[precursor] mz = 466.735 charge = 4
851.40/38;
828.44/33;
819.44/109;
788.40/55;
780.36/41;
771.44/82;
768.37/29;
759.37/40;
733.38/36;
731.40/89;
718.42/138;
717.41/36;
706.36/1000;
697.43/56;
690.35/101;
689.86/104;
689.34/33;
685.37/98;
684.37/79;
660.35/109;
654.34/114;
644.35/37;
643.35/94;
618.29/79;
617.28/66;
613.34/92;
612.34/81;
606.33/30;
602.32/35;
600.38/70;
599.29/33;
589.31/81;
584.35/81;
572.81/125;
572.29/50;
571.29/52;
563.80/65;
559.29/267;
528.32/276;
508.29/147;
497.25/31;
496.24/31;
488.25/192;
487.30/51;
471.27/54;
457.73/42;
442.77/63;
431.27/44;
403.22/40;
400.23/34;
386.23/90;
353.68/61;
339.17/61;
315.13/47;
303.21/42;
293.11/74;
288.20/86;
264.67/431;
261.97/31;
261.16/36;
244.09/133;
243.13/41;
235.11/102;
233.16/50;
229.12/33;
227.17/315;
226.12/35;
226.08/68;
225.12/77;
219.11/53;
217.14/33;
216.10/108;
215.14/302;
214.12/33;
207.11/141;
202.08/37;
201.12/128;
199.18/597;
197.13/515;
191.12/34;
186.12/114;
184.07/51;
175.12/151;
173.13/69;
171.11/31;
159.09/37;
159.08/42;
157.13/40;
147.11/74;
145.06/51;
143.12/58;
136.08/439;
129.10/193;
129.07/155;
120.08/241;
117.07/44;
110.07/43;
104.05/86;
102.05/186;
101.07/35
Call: EINEAYEMLKDPQKR, probability 99%
Theoretical neutral mass: 1862.9196 Da | Matched intensity: 31% | Observed mass: 1862.911 Da
Fragment assignments: {"101.07": "imm. Q", "102.05": "a1", "104.05": "imm. M", "136.08": "imm. Y", "175.12": "y1", "215.14": "a2", "225.12": "b2-H2O", "243.13": "b2", "264.67": "y4++", "303.21": "y2", "315.13": "NEA internal", "339.17": "b3-H2O", "386.23": "y6++", "431.27": "y3", "442.77": "y7++", "488.25": "MLKD internal", "508.29": "y8++", "528.32": "y4", "563.80": "y9-H2O++", "572.81": "y9++", "643.35": "y5", "654.34": "y10++", "689.86": "y11++", "771.44": "y6"}
Probably co-isolated: GSGAAWDLR, charge 2, m/z 466.73; its peaks: b2 145.06, b3 202.08, y2 288.20, y4 589.31, y5 660.35, y7 788.40

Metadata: The proteins were cleaved with trypsin. The mass spectrometer used was Orbitrap Exploris 480, with HCD as the fragmentation method.